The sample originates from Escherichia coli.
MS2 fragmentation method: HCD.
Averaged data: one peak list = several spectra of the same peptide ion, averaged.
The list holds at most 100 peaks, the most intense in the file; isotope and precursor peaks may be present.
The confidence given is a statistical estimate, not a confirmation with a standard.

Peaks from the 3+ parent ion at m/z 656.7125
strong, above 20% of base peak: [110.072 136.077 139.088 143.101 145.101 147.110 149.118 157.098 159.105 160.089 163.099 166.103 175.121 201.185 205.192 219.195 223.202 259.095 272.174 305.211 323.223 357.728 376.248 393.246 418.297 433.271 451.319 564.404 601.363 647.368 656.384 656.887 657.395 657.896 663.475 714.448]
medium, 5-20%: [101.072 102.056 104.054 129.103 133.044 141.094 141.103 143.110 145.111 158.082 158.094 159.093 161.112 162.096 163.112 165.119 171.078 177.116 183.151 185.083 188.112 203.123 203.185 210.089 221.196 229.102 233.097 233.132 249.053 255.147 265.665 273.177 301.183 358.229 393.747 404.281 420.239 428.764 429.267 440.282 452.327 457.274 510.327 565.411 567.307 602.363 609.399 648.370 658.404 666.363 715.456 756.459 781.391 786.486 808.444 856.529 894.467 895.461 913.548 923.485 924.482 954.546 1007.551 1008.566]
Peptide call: [iTRAQ8plex]-AGPALAAGC[Carbamidomethyl]TMVLK[iTRAQ8plex], confident
Modifications: an iTRAQ 8-plex tag on the N-terminus, carbamidomethylation on C9 and an iTRAQ 8-plex tag on K14
Chemical formula: C72[13C]14H150N22[15N]2O23S2
Calculated monoisotopic mass: 1967.1157 Da
Intensity explained: 20%
From protein: Succinate-semialdehyde dehydrogenase [NADP(+)] GabD (gabD, P25526)
Residues: 167-180
Stretches of unproven order: P3-A4, C9-M11
Fragment ions: 451.319 y1 +K[iTRAQ8plex] | 564.404 y2 +L | 663.475 y3 +V | 376.248 b1 +[iTRAQ8plex]-A | 433.271 b2 +G | 601.363 b4 +PA | 714.448 b5 +L | 856.529 b7 +AA | 913.548 b8 +G | 104.054 M immonium | 133.044 C(cam) immonium | 305.211 whole tag | 452.327 y1 iso1 | 565.411 y2 iso1 | 602.363 b4 iso1 | 715.456 b5 iso1